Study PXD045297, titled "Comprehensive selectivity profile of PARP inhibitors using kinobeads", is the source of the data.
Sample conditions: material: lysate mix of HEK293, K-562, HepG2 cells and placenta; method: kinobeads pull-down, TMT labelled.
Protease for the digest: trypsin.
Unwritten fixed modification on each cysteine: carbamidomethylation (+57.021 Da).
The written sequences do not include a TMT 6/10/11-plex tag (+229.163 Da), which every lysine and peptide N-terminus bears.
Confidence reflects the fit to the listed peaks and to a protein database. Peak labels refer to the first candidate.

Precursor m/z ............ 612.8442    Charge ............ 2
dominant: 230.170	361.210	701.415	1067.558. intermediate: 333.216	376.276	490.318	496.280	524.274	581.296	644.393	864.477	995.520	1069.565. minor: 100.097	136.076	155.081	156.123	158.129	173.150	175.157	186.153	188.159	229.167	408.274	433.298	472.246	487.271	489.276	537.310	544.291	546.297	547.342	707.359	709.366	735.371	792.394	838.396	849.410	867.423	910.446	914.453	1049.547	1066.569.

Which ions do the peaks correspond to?
136.08: imm. Y, 155.08: internal GP, 230.17: intact tag, 333.22: a1, 361.21: b1, 376.28: y1, 433.30: y2, 490.32: y3, 496.28: a2, 524.27: b2, 547.34: y4, 581.30: b3, 644.39: y5, 701.42: y6, 735.37: b5, 792.39: b6, 849.41: b7, 864.48: y7

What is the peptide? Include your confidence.
MYGPGGGK
Est. probability: 99%